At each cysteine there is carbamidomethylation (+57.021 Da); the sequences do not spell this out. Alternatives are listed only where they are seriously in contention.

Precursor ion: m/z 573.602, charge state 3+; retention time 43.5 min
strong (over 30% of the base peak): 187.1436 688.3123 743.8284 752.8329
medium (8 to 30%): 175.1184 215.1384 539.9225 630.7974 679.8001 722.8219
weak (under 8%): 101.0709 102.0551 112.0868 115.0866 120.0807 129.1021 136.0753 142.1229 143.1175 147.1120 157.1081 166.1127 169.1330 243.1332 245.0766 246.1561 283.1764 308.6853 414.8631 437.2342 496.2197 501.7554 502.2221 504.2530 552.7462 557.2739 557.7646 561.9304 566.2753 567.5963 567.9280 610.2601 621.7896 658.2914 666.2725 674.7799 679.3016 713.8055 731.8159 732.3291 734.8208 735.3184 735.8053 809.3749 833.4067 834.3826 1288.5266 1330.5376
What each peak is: y1 175.12 | y2^2 166.11 | y4^2 308.69 | y6^2 437.23 | y7^2 501.76 | y8^2 566.28 | y9^2 630.80 | y10^2 688.31 | y11^2 752.83 | y11^3 502.22 | y12^2 809.37 | y12^3 539.92 | b2 215.14 | y1-H2O 157.11 | y8-H2O^2 557.27 | y8-NH3^2 557.76 | y9-H2O^2 621.79 | y10-H2O^2 679.30 | y10-NH3^2 679.80 | y11-H2O^2 743.83 | a2 187.14 | precursor-H2O^3 567.60 | precursor-NH3^3 567.93 | int. LE 243.13 | int. ED 245.08 | imm. Q 101.07 | imm. E 102.06 | imm. R-NH3 112.09
Candidates, best first:
* TLEDEEEQERERR: 99%
Formula: C67H111N23O30
Calculated monoisotopic mass: 1717.7867 Da
Matched intensity: 83%
Protein's organism: Homo sapiens

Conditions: Sample source (organism): Homo sapiens. Conditions of this sample: material: colorectal tissue, microdissected cells (FFPE); clinical group: adenoma. The digesting enzyme was trypsin. Peptides were fragmented with HCD.